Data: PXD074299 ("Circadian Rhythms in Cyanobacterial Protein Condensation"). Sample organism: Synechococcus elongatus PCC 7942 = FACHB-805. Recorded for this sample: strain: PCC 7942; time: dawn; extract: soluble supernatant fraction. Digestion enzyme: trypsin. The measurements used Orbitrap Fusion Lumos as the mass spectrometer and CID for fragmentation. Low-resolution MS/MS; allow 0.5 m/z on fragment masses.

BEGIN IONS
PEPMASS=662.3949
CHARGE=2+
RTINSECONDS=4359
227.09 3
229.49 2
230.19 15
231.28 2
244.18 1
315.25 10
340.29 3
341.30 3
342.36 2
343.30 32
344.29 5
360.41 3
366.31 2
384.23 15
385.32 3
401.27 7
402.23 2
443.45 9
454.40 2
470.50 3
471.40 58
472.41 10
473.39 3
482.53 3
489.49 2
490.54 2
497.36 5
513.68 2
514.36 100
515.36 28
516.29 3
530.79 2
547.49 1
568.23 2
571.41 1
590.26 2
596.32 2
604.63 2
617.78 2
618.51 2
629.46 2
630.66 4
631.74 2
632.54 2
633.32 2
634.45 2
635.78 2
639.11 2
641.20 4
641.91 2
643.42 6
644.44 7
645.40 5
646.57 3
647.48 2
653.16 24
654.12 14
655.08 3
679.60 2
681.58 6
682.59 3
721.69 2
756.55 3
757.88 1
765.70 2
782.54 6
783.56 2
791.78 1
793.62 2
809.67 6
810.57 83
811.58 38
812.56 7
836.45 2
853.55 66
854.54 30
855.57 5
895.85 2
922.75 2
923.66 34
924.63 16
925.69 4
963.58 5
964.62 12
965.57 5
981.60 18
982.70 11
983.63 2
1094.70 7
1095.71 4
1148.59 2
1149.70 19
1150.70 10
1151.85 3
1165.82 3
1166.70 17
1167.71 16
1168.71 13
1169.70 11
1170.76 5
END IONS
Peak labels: [(401.27, "y_3 +PER"), (514.36, "y_4 +L"), (643.42, "y_5 +E"), (756.55, "y_6 +L"), (853.55, "y_7 +P"), (981.60, "y_8 +Q"), (343.30, "b_1 +(+229.16)-L"), (471.40, "b_2 +Q"), (681.58, "b_4 +PL"), (810.57, "b_5 +E"), (923.66, "b_6 +L"), (1149.70, "b_8 +PE"), (384.23, "y_3-NH3"), (497.36, "y_4-NH3"), (963.58, "y_8-H2O"), (964.62, "y_8-NH3"), (454.40, "b_2-NH3"), (793.62, "b_5-NH3"), (315.25, "a_1"), (443.45, "a_2"), (782.54, "a_5"), (385.32, "y_3-NH3 13C"), (402.23, "y_3 13C"), (472.41, "b_2 13C"), (515.36, "y_4 13C"), (682.59, "b_4 13C"), (811.58, "b_5 13C"), (854.54, "y_7 13C"), (924.63, "b_6 13C"), (965.57, "y_8-NH3 13C"), (982.70, "y_8 13C"), (1150.70, "b_8 13C")]
Candidate: (+229.16)-LQPLELPER - almost certain, 99%
Formula: C57[13C]4H103N14[15N]O17 | Precursor mass error: -0.6 ppm | Explained intensity: 70% | Bonds covered: 7 of 8 | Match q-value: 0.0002 | Measured neutral mass: 1322.775 Da